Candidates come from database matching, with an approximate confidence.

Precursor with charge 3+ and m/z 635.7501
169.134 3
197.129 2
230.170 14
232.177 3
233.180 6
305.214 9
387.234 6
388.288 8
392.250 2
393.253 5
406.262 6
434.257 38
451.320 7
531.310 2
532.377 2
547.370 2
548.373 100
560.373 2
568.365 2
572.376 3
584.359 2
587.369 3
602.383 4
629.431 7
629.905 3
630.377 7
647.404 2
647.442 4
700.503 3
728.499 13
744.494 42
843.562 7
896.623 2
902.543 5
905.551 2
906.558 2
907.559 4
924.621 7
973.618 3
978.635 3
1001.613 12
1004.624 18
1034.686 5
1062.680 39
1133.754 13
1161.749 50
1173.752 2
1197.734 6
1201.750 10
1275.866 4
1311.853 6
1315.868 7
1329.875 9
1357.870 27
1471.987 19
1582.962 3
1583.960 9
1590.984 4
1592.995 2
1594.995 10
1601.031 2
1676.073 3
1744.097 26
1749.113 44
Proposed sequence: (+304.21)-EPVK(+304.21)VPVPK(+304.21)
Confidence: secure, 99%
Could also be: none found
Mods: a TMTpro tag on the N-terminus, a TMTpro tag on K4 and a TMTpro tag on K9
Elemental formula: C71[13C]21H156N14[15N]6O21
Calculated mass: 1904.2281 Da
Bond coverage: 8 of 8
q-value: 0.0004
Source protein: Titin (TTN, A0A9F5I8Y1)
Taxon: Python bivittatus
Measured neutral mass: 1904.228 Da
Peaks accounted for: 548.373 = y2; 1161.749 = b5; 744.494 = y4; 1062.680 = b4; 434.257 = b1; 1357.870 = b7; 1471.987 = y8; 728.499 = internal PVK(+304.21)V; 1133.754 = a5; 1329.875 = a7; 305.214 = tag ion; 630.377 = b3; 629.431 = y3-H2O; 924.621 = internal PVK(+304.21)VPV; 843.562 = y5; 451.320 = y1; 406.262 = a1; 1034.686 = a4; 393.253 = internal VPVP; 647.442 = y3; 602.383 = a3; 1275.866 = y6; 169.134 = internal PV-CO; 629.905 = b6²⁺; 572.376 = b5-H2O²⁺; 197.129 = internal PV; 531.310 = b2; 532.377 = internal VK(+304.21)

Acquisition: organism=Python bivittatus. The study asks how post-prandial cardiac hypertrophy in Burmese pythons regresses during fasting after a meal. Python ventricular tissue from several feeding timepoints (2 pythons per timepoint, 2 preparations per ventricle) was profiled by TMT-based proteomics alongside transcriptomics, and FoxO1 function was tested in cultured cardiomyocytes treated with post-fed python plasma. Conditions of this sample: material: heart ventricle tissue; mixed: pooled feeding timepoints (TMT multiplex). The digest was prepared with trypsin. Instrument used: Q Exactive HF-X. The software merged each recognised isotope cluster into one peak at charge 1.